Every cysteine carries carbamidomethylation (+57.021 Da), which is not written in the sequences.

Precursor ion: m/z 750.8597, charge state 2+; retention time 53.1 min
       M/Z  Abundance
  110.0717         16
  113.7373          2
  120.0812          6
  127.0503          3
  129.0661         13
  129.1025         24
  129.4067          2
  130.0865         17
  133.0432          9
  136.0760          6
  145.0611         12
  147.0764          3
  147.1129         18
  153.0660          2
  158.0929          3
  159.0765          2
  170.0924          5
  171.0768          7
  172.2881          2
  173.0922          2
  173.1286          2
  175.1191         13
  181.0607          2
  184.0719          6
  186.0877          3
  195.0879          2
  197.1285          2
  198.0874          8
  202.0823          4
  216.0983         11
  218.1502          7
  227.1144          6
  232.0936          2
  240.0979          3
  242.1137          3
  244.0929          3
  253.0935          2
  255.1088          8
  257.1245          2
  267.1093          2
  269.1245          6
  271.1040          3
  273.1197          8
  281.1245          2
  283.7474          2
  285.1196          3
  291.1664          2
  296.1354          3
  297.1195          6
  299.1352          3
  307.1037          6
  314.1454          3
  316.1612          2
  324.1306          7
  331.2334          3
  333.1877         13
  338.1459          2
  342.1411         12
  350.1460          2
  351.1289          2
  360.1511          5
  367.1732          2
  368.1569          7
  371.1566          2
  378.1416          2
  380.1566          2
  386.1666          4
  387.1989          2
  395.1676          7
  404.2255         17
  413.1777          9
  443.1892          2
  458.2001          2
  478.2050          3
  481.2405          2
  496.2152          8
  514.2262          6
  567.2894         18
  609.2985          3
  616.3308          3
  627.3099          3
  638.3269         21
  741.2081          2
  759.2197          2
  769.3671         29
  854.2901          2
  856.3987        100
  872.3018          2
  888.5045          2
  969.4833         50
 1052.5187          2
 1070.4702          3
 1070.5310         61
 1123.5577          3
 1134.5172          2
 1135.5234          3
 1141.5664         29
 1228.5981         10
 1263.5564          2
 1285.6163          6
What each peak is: y8 856.40, y10 1070.53, y9 969.48, y7 769.37, y11 1141.57, y6 638.33, y5 567.29, y4 404.23, y3 333.19, b2 129.07, y1 175.12, int GS 145.06, b5-18 342.14, b3 216.10, y12 1228.60, b6-18 413.18, b3-18 198.09, b4 273.12, b4-18 255.11, int GSG-18 184.07, b7-18 514.23, y13 1285.62, Y immonium 136.08, b5 360.15, int GSG 202.08, b8-18 627.31, int GS-18 127.05, y11-18 1123.56, y1-17 158.09, int SA 159.08, y4-17 387.20, int AT 173.09, y10-18 1052.52, y3-17 316.16, int SGS 232.09
Possible peptides:
1) AGSGSATLSMAYAGTR 0.99
Calculated monoisotopic mass: 1499.7038 Da; Explained intensity: 64%; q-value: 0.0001; Observed mass: 1499.705 Da
Likely interfering peptide: ECCHGDLLECADDRADLAK (3+, m/z 749.99): y1 147.11, y2 218.15, y3 331.23, b6 759.22, b7 872.30, y10 1134.52, y11 1263.56

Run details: Proteins were digested with trypsin. For these measurements the instrument was Q Exactive.